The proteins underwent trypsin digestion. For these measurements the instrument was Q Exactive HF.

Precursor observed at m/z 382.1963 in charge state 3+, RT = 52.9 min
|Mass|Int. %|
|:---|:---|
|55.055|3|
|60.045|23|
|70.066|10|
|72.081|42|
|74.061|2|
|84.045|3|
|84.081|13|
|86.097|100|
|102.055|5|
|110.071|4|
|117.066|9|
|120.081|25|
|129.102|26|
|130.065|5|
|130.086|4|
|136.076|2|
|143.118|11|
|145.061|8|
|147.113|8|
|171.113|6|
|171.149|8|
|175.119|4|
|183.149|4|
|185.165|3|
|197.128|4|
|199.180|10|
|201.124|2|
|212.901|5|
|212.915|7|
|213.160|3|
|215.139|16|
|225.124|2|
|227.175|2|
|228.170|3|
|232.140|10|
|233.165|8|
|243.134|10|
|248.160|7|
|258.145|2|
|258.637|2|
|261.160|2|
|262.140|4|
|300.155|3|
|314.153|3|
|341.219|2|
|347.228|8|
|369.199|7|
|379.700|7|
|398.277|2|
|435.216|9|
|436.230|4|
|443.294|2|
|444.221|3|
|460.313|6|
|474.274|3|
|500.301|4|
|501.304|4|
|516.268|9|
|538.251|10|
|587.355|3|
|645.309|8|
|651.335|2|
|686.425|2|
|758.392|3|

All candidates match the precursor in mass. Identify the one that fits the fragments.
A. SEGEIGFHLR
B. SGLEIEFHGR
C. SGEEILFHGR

Answer: B, SGLEIEFHGR.

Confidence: 99%
Marked peaks:
60.045 a1
84.045 imm. E-H2O
86.097 imm. L/I
102.055 imm. E
110.071 imm. H
117.066 a2
120.081 imm. F
143.118 internal GL-CO
145.061 b2
171.113 internal GL
175.119 y1
215.139 internal LE-CO
225.124 internal LE-H2O
232.140 y2
243.134 internal LE
258.145 b3
258.637 y4²⁺
300.155 internal GLE
314.153 y5-H2O²⁺
369.199 y3
379.700 y6²⁺
435.216 y7-H2O²⁺
444.221 y7²⁺
516.268 y4
645.309 y5
758.392 y6